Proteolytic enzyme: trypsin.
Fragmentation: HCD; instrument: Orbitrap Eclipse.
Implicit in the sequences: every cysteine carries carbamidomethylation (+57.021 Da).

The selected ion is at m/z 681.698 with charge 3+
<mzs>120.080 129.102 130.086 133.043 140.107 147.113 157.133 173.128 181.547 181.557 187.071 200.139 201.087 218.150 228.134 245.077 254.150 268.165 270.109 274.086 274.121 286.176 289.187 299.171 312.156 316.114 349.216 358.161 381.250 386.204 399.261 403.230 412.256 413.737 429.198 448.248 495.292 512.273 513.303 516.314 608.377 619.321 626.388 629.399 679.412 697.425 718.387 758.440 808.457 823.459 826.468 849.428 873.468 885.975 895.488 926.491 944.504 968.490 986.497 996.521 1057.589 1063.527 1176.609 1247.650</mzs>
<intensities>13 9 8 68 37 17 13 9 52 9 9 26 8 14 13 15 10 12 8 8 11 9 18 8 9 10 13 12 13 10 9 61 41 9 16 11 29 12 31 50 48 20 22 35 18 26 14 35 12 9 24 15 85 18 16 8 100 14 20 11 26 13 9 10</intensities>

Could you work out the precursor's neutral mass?
2042.072 Da, the result of (m/z minus 1.00728) times 3.

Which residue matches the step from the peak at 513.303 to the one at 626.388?
The gap is 113.085, which matches leucine or isoleucine (L/I), residue mass 113.084.

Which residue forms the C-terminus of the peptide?
K (lysine).

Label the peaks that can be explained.
129.102: y1-H2O
130.086: y1-NH3
133.043: imm(C(cam))
147.113: y1
187.071: AD internal
200.139: a2
201.087: AE internal
218.150: y2
228.134: b2
245.077: DE internal
268.165: K(prop)T-H2O internal
274.121: CL internal
286.176: K(prop)T internal
289.187: y3
299.171: INA internal
316.114: ADE internal
349.216: b6++
358.161: DEL internal
381.250: IK(prop)T-H2O internal
386.204: y4-NH3
399.261: IK(prop)T internal
403.230: y4
412.256: b3
413.737: b7++
429.198: LADE internal
495.292: b4-H2O
513.303: b4
516.314: y5
608.377: b5-H2O
626.388: b5
629.399: y6
679.412: b6-H2O
697.425: b6
758.440: y7
808.457: b7-H2O
826.468: b7
873.468: y8
926.491: y9-H2O
944.504: y9
968.490: b8-H2O
986.497: b8
1057.589: y10

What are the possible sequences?
1. NIK(prop)TIAECLADELINAAK (very likely)

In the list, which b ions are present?
b2, b3, b4, b5, b6, b7 and b8.

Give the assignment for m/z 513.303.
The peak at m/z 513.303 belongs to b4, i.e. the first 4 residues (NIKT), charge 1+.

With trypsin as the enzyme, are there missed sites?
No, none.

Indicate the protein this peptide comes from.
Small ribosomal subunit protein uS7 (RPS5, P46782, Homo sapiens), residues 165 to 182.